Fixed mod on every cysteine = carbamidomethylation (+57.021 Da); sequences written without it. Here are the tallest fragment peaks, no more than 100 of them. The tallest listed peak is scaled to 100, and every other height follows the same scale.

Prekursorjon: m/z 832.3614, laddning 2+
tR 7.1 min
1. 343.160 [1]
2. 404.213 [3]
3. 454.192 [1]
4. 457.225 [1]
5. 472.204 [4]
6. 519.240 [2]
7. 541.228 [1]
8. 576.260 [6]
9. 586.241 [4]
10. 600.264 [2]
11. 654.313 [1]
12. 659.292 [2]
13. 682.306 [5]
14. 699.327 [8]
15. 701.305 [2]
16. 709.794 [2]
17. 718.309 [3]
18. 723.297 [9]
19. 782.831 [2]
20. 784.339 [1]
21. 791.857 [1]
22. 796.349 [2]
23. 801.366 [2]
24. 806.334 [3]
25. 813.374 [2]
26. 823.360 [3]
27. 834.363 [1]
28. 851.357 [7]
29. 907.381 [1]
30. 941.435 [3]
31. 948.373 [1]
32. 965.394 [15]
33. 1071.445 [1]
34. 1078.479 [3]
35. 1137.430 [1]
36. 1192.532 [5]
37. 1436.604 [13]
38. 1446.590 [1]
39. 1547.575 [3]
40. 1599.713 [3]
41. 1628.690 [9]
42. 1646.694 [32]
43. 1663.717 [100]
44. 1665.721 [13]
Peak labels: b3 343.160; y3 404.213; b4-H2O 454.192; b4 472.204; y4 519.240; y5 576.260; b5 586.241; b6-NH3 682.306; b6 699.327; y12-NH3^2 709.794; y12^2 718.309; y6 723.297; y13^2 782.831; b7-NH3 796.349; b7 813.374; prec-H2O^2 823.360; y7 851.357; b8 941.435; y8-NH3 948.373; y8 965.394; b9-NH3 1071.445; y9 1078.479; y10 1192.532; prec 1663.717
Interpretation: VENENLNQM[Oxidation]GDQEK
Match probability: 0.99
Calculated mass: 1662.7155 Da
Backbone bonds with an ion: 11 of 13
Neutral mass: 1662.708 Da
Stretches of unproven order: Q12-K14

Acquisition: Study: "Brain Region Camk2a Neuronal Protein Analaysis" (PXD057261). Organism: Mus musculus. The sample: extract: BONCAT-labelled protein enrichment (DBCO beads). The protease here was trypsin. Mass spectrometer used: timsTOF Pro.